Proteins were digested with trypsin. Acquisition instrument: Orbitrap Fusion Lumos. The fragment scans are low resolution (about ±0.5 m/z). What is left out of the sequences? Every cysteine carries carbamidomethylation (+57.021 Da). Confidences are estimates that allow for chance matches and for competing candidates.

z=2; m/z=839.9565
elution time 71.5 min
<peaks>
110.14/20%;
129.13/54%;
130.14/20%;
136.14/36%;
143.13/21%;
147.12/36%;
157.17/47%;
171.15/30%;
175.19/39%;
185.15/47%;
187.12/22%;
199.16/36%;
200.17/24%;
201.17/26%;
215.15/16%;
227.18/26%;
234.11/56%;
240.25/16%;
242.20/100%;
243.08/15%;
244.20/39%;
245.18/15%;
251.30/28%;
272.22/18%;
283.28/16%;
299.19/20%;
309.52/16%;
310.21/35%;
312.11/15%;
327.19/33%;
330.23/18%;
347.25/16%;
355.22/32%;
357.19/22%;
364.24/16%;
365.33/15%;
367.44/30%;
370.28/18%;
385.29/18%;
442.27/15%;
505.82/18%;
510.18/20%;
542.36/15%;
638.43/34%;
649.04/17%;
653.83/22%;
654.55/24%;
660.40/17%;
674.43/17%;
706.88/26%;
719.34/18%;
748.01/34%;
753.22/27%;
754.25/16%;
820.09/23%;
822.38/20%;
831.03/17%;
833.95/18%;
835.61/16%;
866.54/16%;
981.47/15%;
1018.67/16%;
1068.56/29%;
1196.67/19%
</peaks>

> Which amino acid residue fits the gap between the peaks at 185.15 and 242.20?
It works out to 57.05, which fits glycine (G) (residue mass 57.02).

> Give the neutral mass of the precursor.
Result 1677.898 Da; calc: (m/z − 1.00728) × 2.

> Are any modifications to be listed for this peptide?
No, none to report.

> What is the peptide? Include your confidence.
ALGLQQSDIDKYISK - secure, 99%

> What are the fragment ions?
242.20 is b3, 234.11 is y2, 129.13 is y1-18, 185.15 is b2, 157.17 is a2, 147.12 is y1, 136.14 is imm Y, 748.01 is y13^2, 638.43 is y5, 355.22 is b4, 1068.56 is y9, 510.18 is y4, 1196.67 is y10, 719.34 is y12^2, 330.23 is y3-17, 831.03 is prec-18^2, 866.54 is y7, 347.25 is y3, 981.47 is y8

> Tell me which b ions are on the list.
b2, b3 and b4.

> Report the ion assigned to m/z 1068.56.
m/z 1068.56 is identified as y9, representing the last 9 residues (SDIDKYISK), charge 1+.

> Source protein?
Uncharacterized protein (SPN3US_0169, G5DER2), residues 242 to 256.